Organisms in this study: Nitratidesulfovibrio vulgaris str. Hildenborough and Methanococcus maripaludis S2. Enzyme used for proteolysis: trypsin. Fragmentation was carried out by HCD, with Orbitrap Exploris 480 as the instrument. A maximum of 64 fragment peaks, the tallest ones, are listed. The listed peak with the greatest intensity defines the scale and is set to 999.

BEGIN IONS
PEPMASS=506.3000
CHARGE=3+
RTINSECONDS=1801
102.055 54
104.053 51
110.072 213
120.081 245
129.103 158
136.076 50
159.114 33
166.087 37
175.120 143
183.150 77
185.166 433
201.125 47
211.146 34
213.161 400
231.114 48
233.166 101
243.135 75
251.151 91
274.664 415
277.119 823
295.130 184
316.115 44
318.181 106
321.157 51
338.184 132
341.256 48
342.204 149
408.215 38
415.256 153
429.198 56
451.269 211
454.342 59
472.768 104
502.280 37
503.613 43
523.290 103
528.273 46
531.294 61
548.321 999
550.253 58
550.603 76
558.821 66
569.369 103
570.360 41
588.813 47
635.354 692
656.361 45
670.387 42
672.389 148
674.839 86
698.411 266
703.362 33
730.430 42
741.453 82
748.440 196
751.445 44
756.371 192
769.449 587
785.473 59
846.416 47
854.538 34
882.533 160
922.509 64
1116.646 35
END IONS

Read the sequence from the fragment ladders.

The precursor m/z of 506.3000 at charge 3+ translates to a neutral mass of 1515.878 Da.

y ladder from the C-terminus, baseline water + proton = 19.018:
y1 175.120: +156.102 = R
y2 338.184: +163.064 = Y
y3 451.269: +113.085 = L/I
y4 548.321: +97.052 = P
y5 635.354: +87.033 = S
y6 748.440: +113.086 = L/I
Remaining mass between the last y ion and MH+: 768.45 = residues not identified by this step

b series read N-terminus first; origin at a proton (1.007):
b ion 341.256: +340.249 = residues not identified by this step
b ion 454.342: +113.086 = L/I
b ion 569.369: +115.027 = D
b ion 698.411: +129.042 = E
b ion 769.449: +71.038 = A
b ion 882.533: +113.084 = L/I

Reading, N- to C-terminus: [gap 340.249]LDEALSPLYR (unresolved stretches are given as masses). Any L could be I.

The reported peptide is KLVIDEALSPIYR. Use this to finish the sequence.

340.249 Da is KLV, whose residues add up to 340.247.
The peptide's calculated mass is 1515.866 Da.

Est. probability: 99%
Peak annotations: 548.321 (y4), 635.354 (y5), 769.449 (b7), 185.166 (internal-LV-CO), 274.664 (y4^2+), 213.161 (internal-LV), 698.411 (b6), 451.269 (y3), 748.440 (y6), 882.533 (b8), 175.120 (y1), 338.184 (y2), 318.181 (y5^2+), 569.369 (b5), 741.453 (a7), 183.150 (internal-PI-CO), 531.294 (y4-NH3), 454.342 (b4), 429.198 (internal-IDEA), 102.055 (immonium E), 321.157 (y2-NH3), 136.076 (immonium Y), 341.256 (b3), 201.125 (internal-LS), 588.813 (y10^2+), 316.115 (internal-DEA), 751.445 (b7-H2O), 730.430 (y6-H2O), 211.146 (internal-PI), 854.538 (a8)